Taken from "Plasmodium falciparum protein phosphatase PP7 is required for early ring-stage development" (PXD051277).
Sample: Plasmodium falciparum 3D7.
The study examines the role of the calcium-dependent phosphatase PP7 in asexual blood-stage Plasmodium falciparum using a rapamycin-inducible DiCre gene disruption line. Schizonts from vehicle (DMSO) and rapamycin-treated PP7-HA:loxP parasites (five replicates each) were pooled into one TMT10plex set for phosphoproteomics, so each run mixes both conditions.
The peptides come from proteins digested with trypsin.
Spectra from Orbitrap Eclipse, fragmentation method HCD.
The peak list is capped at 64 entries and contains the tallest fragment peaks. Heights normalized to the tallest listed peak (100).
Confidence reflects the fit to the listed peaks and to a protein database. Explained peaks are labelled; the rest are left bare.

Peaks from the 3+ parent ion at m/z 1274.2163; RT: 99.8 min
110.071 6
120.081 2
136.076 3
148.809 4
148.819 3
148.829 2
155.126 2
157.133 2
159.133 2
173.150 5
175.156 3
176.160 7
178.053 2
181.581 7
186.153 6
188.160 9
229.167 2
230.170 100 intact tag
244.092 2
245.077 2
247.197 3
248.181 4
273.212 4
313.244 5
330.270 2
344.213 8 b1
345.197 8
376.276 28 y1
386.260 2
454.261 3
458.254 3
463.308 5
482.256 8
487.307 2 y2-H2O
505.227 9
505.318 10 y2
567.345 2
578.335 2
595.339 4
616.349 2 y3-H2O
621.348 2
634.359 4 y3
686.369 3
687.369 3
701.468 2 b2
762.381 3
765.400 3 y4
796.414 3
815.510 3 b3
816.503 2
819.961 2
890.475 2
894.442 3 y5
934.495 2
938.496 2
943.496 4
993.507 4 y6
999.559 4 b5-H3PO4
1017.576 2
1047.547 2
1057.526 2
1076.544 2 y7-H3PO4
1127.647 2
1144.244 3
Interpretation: [TMT6plex]-NK[TMT6plex]NS[Phospho]DK[TMT6plex]S[Phospho]ET[Phospho]NDEEEVT[Phospho]VEMEEK[TMT6plex] 70%
Precursor neutral mass: 3819.627 Da